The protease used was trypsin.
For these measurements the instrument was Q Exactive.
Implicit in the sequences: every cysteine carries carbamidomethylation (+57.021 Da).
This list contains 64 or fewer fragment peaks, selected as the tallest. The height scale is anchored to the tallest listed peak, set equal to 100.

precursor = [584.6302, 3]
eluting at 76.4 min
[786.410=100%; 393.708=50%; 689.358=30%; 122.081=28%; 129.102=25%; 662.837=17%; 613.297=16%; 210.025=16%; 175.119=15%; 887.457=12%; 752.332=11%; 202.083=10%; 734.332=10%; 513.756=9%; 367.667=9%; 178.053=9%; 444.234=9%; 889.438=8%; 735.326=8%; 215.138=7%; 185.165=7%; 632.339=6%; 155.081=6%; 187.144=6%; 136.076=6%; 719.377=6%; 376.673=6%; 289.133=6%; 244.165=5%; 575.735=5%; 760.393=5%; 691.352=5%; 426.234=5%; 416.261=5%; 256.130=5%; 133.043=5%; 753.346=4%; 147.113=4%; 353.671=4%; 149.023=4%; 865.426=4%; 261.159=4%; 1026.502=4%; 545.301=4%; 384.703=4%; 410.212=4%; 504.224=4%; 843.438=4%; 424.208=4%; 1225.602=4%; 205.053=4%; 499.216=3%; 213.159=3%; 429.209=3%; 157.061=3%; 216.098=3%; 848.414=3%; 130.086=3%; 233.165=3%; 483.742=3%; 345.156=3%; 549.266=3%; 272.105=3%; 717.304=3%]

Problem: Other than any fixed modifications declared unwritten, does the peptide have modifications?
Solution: No, none to report.

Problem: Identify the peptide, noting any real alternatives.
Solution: CKSQFTITPGSEQIR
Match probability: 99%

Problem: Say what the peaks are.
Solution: {"a1": 133.043, "int. PG": 155.081, "y1": 175.119, "int. TI-CO": 187.144, "int. TI": 215.138, "int. SQ": 216.098, "int. TPG": 256.130, "b2-NH3": 272.105, "b2": 289.133, "b6-H2O++": 367.667, "b6++": 376.673, "y7-H2O++": 384.703, "y7++": 393.708, "y3": 416.261, "b7-H2O++": 424.208, "y8++": 444.234, "b8++": 483.742, "int. PGSEQ": 499.216, "b4": 504.224, "y4": 545.301, "y5": 632.339, "y6": 689.358, "b6-H2O": 734.332, "b6": 752.332, "y7": 786.410, "b7": 865.426, "y8": 887.457}

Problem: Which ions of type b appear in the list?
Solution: b2, b4, b6, b7 and b8.